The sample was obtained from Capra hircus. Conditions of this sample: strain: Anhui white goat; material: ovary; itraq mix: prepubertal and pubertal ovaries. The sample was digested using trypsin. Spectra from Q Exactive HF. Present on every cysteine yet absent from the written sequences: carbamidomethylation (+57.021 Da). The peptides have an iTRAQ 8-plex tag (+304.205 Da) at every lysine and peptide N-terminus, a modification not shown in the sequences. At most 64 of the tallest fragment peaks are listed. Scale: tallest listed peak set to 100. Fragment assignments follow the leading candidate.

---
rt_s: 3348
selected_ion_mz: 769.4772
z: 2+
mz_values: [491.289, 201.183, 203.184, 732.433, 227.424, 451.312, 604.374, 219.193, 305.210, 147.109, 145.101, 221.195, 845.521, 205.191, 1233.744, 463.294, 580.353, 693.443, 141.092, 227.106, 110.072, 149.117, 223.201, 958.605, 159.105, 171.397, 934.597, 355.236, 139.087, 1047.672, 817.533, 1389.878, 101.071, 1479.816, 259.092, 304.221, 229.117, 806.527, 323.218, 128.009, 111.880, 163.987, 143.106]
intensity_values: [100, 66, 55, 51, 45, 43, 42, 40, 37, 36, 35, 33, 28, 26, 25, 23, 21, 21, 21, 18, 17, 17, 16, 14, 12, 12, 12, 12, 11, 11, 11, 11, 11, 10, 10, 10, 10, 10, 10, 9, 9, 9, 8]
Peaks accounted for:
- imm Q, 101.071
- whole tag, 305.210
- y(1), 451.312
- a(1), 463.294
- b(1), 491.289
- y(2), 580.353
- b(2), 604.374
- y(3), 693.443
- b(3), 732.433
- y(4), 806.527
- b(4), 845.521
- y(5), 934.597
- b(5), 958.605
- y(6), 1047.672
Top candidate: WIQLLEK
ID confidence: 0.99
PTMs: only the fixed ones; Share of listed intensity explained: 41%; Bond coverage: 6 of 6; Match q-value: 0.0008; Precursor neutral mass: 1536.940 Da; Residues the ladder does not order: none